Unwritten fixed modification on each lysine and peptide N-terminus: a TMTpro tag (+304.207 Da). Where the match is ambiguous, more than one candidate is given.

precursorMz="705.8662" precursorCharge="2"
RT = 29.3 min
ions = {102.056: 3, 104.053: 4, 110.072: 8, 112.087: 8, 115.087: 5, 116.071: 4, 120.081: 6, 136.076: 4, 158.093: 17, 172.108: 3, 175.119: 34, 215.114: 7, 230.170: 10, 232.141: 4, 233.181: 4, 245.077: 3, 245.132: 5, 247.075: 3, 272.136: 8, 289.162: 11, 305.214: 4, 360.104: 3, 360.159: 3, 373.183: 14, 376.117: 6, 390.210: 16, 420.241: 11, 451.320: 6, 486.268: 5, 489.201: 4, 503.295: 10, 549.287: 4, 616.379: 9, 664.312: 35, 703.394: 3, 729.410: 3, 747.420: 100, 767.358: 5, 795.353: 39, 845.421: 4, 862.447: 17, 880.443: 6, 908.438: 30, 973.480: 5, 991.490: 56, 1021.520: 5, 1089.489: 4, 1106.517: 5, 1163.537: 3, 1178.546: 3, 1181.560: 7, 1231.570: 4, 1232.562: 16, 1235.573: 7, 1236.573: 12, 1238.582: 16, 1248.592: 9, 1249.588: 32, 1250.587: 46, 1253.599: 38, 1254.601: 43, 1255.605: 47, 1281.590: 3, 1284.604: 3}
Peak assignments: 102.056 is imm. E | 104.053 is imm. M | 112.087 is imm. R-NH3 | 158.093 is y1-NH3 | 175.119 is y1 | 215.114 is y2-NH3 | 232.141 is y2 | 245.077 is int. ED | 245.132 is int. ML | 247.075 is int. DM | 272.136 is y3-NH3 | 289.162 is y3 | 305.214 is tag ion | 360.159 is int. DML | 373.183 is y4-NH3 | 376.117 is int. EDM | 390.210 is y4 | 420.241 is b1 | 486.268 is y5-NH3 | 489.201 is int. EDML | 503.295 is y5 | 549.287 is b2 | 616.379 is y6 | 664.312 is b3 | 729.410 is y7-H2O | 747.420 is y7 | 767.358 is a4 | 795.353 is b4 | 845.421 is y8-NH3 | 862.447 is y8 | 880.443 is a5 | 908.438 is b5 | 973.480 is y9-H2O | 991.490 is y9 | 1021.520 is b6
Possible peptides: {"DEDMLITGGR": "99%"}
Modified residues: only the fixed ones
Monoisotopic mass: 1409.7145 Da
Mass error: +2.4 ppm
Backbone bonds with an ion: 9 of 9
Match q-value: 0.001
Source protein: Xanthine dehydrogenase/oxidase (Xdh, Q00519)
Position in protein: 833-842
Taxon: Mus musculus
Precursor neutral mass: 1409.718 Da
Residues the ladder does not order: none

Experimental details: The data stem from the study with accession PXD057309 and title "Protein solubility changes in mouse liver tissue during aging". Sample organism: Mus musculus. The study examines how protein solubility changes in mouse liver with age, profiling soluble and insoluble (insolubilome) protein fractions. Liver tissue fractions from mice of different ages were TMT 18-plex labelled, pooled and fractionated, so each run holds all conditions. The digest was prepared with trypsin. Instrument = Orbitrap Exploris 480; fragmentation = HCD.